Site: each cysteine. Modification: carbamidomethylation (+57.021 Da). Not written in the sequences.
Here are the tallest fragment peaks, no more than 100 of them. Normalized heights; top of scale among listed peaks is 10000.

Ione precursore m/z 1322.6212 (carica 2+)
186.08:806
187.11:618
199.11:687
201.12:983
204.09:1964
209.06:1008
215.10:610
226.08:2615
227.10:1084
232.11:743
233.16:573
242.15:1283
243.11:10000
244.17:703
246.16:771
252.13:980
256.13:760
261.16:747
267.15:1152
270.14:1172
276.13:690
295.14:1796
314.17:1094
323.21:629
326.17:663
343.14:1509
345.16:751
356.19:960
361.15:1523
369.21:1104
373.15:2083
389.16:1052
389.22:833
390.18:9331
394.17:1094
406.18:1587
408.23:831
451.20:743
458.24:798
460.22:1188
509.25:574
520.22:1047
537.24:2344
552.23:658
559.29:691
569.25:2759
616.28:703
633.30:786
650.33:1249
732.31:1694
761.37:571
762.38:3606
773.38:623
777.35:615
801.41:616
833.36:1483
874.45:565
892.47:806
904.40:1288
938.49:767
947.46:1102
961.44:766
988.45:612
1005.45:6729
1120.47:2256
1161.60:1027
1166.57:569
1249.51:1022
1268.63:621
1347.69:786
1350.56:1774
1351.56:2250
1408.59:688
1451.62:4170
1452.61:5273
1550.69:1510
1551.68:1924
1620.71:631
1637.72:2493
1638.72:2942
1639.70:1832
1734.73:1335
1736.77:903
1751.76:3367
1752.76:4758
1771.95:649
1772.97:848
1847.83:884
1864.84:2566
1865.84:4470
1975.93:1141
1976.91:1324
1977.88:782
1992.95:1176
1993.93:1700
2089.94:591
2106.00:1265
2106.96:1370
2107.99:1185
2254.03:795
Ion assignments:
| m/z | ion |
|---|---|
| 246.16 | y2 |
| 406.18 | y3 |
| 569.25 | y4 |
| 732.31 | y5 |
| 833.36 | y6 |
| 904.40 | y7 |
| 1005.45 | y8 |
| 1120.47 | y9 |
| 1249.51 | y10 |
| 1350.56 | y11 |
| 1451.62 | y12 |
| 1550.69 | y13 |
| 1637.72 | y14 |
| 1751.76 | y15 |
| 1864.84 | y16 |
| 2106.00 | y18 |
| 892.47 | b7 |
| 389.16 | y3-NH3 |
| 552.23 | y4-NH3 |
| 1734.73 | y15-NH3 |
| 1847.83 | y16-NH3 |
| 988.45 | y17-NH3^2+ |
| 226.08 | b2-H2O |
| 373.15 | b3-H2O |
| 520.22 | b4-H2O |
| 633.30 | b5-H2O |
| 761.37 | b6-H2O |
| 874.45 | b7-H2O |
| 356.19 | int. QLN |
| 389.22 | int. FLQ |
| 408.23 | int. FFL |
| 1351.56 | y11 13C |
| 1452.61 | y12 13C |
| 1638.72 | y14 13C |
| 1752.76 | y15 13C |
| 1865.84 | y16 13C |
Possible peptides: {"DQFFLQLNSVTTEDTATYYCAR selected as M+1": 0.90}
Mods: only the fixed ones
Formula: C116H171N29O40S
Calculated mass: 2642.1959 Da
Share of listed intensity explained: 46%
Cleavages seen: 16 of 21
Measured neutral mass: 2643.228 Da (M+1 peak)
Residues the ladder does not order: D1-F4, L5-Q6, A21-R22

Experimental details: Proteins were subjected to digestion with trypsin. Fragmentation by HCD; spectra measured on Q Exactive.